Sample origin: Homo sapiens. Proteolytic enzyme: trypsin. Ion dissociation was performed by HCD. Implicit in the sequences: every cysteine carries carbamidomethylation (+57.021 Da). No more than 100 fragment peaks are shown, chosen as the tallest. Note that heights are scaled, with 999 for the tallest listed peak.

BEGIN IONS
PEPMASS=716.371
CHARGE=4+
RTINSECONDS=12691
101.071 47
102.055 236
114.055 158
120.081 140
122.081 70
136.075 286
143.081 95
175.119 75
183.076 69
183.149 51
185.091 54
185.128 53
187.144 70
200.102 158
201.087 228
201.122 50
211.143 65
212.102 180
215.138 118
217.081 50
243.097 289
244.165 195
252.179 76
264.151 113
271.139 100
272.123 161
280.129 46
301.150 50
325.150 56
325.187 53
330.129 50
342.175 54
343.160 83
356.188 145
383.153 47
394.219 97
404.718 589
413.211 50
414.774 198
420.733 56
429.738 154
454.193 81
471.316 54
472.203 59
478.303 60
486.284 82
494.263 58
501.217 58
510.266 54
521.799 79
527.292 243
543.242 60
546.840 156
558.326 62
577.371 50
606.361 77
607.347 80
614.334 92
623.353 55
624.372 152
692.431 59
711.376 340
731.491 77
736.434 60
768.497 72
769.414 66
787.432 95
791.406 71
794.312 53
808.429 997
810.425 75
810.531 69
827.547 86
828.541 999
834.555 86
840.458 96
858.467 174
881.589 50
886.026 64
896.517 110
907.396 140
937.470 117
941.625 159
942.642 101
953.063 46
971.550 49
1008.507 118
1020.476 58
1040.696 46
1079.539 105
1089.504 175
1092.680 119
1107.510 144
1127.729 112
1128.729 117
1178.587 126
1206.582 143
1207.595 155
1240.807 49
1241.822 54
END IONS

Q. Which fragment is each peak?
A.
175.119	y(1) +R
527.292	y(5)
264.151	y(5) 2+
711.376	y(7) +PS
356.188	y(7) 2+
808.429	y(8) +P
404.718	y(8) 2+
937.470	y(9) +E
1008.507	y(10) +A
1079.539	y(11) +A
1207.595	y(12) +Q
200.102	b(2) +QA
301.150	b(3) +T
624.372	b(6) +PLL
787.432	b(7) +Y
858.467	b(8) +A
971.550	b(9) +L
413.211	y(4)-NH3
510.266	y(5)-NH3
791.406	y(8)-NH3
183.076	b(2)-NH3
494.263	b(5)-NH3
606.361	b(6)-H2O
607.347	b(6)-NH3
840.458	b(8)-H2O
101.071	a(1)
271.139	internal AAQ
272.123	internal AAE
330.129	internal EAE
342.175	internal AAAQ
343.160	internal AAEA
558.326	internal PLLYA
102.055	imm(E)
136.075	imm(Y)

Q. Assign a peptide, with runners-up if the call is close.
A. QATPLLYALAAEAEAAAQAAEPPSPPASR [near certain]

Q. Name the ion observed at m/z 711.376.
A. m/z 711.376: y(7), the last 7 residues (PSPPASR), charge 1+.

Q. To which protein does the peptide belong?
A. Protein Shroom1 (SHROOM1, Q2M3G4), residues 110 to 138.

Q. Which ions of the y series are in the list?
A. y1, y5, y7, y8, y9, y10, y11 and y12.